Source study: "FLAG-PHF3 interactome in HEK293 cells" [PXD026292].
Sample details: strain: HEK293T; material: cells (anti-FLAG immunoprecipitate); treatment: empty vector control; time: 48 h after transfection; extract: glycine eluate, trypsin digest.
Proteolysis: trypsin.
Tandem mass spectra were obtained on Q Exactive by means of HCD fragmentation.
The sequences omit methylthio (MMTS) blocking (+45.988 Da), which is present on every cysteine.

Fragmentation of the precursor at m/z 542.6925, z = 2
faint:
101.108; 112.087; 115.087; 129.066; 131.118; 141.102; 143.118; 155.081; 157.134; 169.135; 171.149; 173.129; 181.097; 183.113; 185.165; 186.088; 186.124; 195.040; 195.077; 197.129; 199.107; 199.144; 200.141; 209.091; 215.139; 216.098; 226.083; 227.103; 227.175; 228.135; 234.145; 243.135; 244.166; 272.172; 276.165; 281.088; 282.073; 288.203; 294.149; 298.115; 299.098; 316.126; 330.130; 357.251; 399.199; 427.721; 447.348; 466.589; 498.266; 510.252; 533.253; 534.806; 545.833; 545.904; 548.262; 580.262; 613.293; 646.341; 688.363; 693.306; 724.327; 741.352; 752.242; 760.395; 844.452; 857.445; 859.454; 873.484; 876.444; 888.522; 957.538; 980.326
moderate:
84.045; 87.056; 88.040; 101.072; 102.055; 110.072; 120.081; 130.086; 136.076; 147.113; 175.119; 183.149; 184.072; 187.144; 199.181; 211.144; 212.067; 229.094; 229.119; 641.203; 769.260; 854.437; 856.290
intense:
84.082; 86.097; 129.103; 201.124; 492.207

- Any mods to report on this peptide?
  None.

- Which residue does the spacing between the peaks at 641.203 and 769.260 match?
  The distance between the peaks is 128.057, which fits the residue mass of glutamine (Q), 128.059.

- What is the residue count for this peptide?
  Residues: 9.

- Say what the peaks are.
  [(84.045, "imm. Q-17"), (87.056, "a1"), (101.072, "imm. Q"), (112.087, "imm. R-17"), (175.119, "y1"), (212.067, "b2-17"), (229.094, "b2"), (298.115, "b3-18"), (299.098, "b3-17"), (316.126, "b3"), (492.207, "y4"), (641.203, "y5"), (752.242, "y6-17"), (769.260, "y6"), (856.290, "y7")]

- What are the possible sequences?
  NNSQCPACR, 0.99

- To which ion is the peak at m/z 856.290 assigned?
  The signal at m/z 856.290 corresponds to y7, namely the last 7 residues (SQCPACR), charge 1+.

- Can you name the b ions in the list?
  b2 and b3.

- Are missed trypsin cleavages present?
  None present.